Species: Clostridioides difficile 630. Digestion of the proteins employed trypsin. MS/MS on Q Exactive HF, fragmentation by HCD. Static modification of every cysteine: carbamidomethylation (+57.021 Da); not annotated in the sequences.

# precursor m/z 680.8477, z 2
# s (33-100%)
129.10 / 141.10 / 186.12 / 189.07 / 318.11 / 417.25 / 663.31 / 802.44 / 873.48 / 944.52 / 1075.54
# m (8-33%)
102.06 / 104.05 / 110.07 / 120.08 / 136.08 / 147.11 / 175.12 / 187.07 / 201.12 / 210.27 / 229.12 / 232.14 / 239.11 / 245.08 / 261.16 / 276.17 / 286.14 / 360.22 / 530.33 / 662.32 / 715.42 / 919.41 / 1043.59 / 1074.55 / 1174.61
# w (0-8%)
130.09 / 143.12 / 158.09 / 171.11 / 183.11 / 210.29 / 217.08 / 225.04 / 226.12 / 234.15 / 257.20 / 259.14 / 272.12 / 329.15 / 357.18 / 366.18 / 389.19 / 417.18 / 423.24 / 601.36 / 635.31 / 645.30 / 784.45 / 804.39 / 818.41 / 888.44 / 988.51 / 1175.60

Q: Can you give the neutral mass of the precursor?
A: 1359.681 Da; that is (m/z − 1.00728) times 2.

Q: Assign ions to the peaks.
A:
102.06  imm(E)
104.05  imm(M)
129.10  y1-H2O
130.09  y1-NH3
147.11  y1
189.07  b2
261.16  y2
286.14  internal GEV
318.11  b3
357.18  internal GEVA
360.22  y3
389.19  a4
417.18  b4
417.25  y4
530.33  y5
601.36  y6
715.42  y7
802.44  y8
873.48  y9
944.52  y10
1043.59  y11

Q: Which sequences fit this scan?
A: MGEVAASNALGVNK - 99%

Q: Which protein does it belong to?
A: Dihydrolipoyl dehydrogenase (acoL, Q18CC1), residues 435 to 448.

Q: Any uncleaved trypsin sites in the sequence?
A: No site was missed.